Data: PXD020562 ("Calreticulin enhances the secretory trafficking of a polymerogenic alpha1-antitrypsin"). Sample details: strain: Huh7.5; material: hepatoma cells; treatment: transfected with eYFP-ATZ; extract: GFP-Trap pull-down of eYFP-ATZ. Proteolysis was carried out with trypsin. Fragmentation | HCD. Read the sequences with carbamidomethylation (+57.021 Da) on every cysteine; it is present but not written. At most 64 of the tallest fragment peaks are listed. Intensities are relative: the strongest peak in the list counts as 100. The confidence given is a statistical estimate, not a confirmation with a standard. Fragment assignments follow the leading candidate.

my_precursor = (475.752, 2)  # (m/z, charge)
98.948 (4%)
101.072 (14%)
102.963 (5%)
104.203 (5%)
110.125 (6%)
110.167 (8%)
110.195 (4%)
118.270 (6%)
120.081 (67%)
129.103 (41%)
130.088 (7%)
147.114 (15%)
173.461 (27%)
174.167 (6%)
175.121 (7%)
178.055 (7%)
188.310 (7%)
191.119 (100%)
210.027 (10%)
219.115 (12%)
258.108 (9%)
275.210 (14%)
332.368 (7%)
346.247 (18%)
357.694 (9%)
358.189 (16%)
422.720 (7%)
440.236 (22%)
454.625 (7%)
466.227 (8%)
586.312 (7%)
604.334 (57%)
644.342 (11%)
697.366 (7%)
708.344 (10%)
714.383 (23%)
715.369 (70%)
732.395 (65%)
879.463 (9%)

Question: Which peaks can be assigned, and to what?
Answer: 147.114 (y1), 275.210 (y2), 346.247 (y3), 604.334 (y5), 732.395 (y6), 879.463 (y7), 440.236 (y7^2), 219.115 (b2), 129.103 (y1-18), 130.088 (y1-17), 714.383 (y6-18), 715.369 (y6-17), 357.694 (y6-18^2), 358.189 (y6-17^2), 191.119 (a2), 258.108 (internal QE), 101.072 (immonium Q), 120.081 (immonium F)

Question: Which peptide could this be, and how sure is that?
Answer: AFQEEAKK, 0.99

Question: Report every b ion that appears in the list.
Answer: b2.